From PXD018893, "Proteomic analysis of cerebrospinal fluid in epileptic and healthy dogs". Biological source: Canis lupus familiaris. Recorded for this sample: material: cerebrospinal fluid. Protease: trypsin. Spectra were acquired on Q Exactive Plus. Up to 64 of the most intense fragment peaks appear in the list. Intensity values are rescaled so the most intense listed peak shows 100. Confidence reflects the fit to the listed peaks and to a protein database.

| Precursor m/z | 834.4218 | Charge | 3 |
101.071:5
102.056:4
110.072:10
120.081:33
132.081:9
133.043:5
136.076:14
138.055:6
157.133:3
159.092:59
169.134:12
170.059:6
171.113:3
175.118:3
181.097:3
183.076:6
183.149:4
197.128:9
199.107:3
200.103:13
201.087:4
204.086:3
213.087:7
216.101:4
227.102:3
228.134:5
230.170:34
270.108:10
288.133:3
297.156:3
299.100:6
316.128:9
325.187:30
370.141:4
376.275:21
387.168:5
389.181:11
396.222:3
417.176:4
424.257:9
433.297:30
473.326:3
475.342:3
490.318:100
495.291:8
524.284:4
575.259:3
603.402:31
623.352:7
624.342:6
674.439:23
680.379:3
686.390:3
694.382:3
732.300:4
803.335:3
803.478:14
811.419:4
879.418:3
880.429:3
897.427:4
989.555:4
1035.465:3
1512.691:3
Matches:
#1 AQPVQVAEGSEPDGFWEALGGK(tmt) - 99%
PTMs: a TMT 6/10/11-plex tag on K22
Chemical formula: C109[13C]4H170N27[15N]O36
Calculated monoisotopic mass: 2500.2437 Da
Precursor mass error: -0.1 ppm
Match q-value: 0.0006
Protein match: Gelsolin (GSN, A0A8I3P0N3)
Residues: 716-737
Protein's organism: Canis lupus
Measured neutral mass: 2500.244 Da
Stretches of unproven order: A1-Q2, E8-G9, S10-F15
Peak assignments: imm(Q) = 101.071, imm(E) = 102.056, imm(F) = 120.081, imm(W) = 159.092, int. PV-28 = 169.134, int. VA = 171.113, b2-17 = 183.076, int. PV = 197.128, int. EP-28 = 199.107, b2 = 200.103, int. AE = 201.087, int. PD = 213.087, int. EP = 227.102, int. VQ = 228.134, cleaved tag = 230.170, int. PDG = 270.108, int. WE-28 = 288.133, b3 = 297.156, int. WE = 316.128, int. QPV = 325.187, y1 = 376.275, int. WEA = 387.168, b4 = 396.222, int. PDGF = 417.176, int. PVQV = 424.257, y2 = 433.297, y3 = 490.318, y7^2 = 495.291, b5 = 524.284, y4 = 603.402, b6 = 623.352, y5 = 674.439, b7 = 694.382, int. PDGFWE = 732.300, y6 = 803.478, y13^2 = 811.419, y7 = 989.555, b15 = 1512.691